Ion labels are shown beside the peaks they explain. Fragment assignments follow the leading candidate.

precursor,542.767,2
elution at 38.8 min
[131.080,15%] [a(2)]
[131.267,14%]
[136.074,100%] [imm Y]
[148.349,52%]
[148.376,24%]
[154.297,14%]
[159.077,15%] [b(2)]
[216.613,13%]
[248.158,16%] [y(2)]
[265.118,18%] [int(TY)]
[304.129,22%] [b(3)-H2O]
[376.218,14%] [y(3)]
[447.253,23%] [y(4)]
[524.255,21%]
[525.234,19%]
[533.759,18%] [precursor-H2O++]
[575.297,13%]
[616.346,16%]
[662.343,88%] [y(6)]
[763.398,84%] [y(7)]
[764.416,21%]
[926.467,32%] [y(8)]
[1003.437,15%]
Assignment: GTYTSQAQTK - high
PTMs: none
Observed mass: 1083.519 Da
Order not shown by the fragments: G1-T2, S5-Q6, T9-K10

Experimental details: Sample details: organism: Saccharomyces cerevisiae. Protease for the digest: trypsin. The technique used to fragment the peptides was HCD.